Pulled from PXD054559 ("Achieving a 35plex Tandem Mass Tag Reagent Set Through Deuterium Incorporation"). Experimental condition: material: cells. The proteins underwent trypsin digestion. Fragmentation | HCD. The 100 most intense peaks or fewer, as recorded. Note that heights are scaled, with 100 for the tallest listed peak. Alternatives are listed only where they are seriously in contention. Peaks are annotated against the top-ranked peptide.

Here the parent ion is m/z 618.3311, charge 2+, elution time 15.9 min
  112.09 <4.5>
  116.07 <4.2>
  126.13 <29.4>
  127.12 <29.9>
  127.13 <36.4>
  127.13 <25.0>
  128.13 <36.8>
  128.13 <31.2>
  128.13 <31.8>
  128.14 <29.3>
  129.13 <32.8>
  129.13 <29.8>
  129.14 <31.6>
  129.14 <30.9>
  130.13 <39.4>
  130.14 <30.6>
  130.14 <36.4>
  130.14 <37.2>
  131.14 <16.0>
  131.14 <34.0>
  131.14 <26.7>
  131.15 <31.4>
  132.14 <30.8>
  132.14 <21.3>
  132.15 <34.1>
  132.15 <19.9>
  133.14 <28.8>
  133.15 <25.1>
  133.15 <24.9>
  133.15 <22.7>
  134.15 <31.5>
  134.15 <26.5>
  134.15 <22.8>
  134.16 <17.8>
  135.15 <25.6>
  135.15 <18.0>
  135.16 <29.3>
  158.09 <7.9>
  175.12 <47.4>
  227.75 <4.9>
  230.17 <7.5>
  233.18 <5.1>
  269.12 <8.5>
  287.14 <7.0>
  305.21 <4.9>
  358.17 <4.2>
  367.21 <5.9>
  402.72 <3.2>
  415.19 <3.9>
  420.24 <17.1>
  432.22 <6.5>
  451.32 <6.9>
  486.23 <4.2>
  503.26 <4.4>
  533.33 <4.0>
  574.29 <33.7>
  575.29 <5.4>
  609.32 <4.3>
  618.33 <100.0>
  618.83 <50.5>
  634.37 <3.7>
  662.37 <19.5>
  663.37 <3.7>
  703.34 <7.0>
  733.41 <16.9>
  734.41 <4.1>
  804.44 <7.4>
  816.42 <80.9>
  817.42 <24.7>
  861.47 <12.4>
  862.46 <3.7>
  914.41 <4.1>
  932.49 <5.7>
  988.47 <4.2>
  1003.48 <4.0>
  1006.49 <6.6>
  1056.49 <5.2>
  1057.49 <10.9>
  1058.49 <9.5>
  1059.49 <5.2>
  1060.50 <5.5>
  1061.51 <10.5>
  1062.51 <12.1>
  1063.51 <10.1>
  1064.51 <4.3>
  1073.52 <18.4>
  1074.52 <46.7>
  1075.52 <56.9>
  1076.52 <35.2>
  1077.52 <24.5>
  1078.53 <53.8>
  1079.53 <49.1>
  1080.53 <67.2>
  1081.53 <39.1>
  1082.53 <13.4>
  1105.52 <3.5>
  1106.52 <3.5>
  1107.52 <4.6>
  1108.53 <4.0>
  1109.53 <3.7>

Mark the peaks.
y1 +R at 175.12, y4 +GAE at 432.22, y5 +A at 503.26, y6 +A at 574.29, y7 +E at 703.34, y8 +L at 816.42, b1 +(+304.21)-D at 420.24, b2 +L at 533.33, b3 +E at 662.37, b4 +A at 733.41, b5 +A at 804.44, b6 +G at 861.47, b7 +A at 932.49, y1-NH3 at 158.09, y2-NH3 at 287.14, y3-NH3 at 358.17, y4-NH3 at 415.19, y5-NH3 at 486.23, a3 at 634.37, parent-H2O^2 at 609.32, parent^2 at 618.33, Imm-R-NH3 at 112.09, tag ion at 305.21, reporter at 126.13, reporter at 127.12, reporter at 127.13, reporter at 127.13, reporter at 128.13, reporter at 128.13, reporter at 128.13, reporter at 128.14, reporter at 129.13, reporter at 129.13, reporter at 129.14, reporter at 129.14, reporter at 130.13, reporter at 130.14, reporter at 130.14, reporter at 130.14, reporter at 131.14, reporter at 131.14, reporter at 131.14, reporter at 131.15, reporter at 132.14, reporter at 132.14, reporter at 132.15, reporter at 132.15, reporter at 133.14, reporter at 133.15, reporter at 133.15, reporter at 133.15, reporter at 134.15, reporter at 134.15, reporter at 134.15, reporter at 134.16, reporter at 135.15, reporter at 135.15, reporter at 135.16, y6 iso1 at 575.29, parent^2 iso1 at 618.83, b4 iso1 at 734.41, y8 iso1 at 817.42, b6 iso1 at 862.46

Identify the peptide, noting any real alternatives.
(+304.21)-DLEAAGAER, 0.99

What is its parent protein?
G protein-regulated inducer of neurite outgrowth 1 (GPRIN1, Q7Z2K8), residues 767 to 775.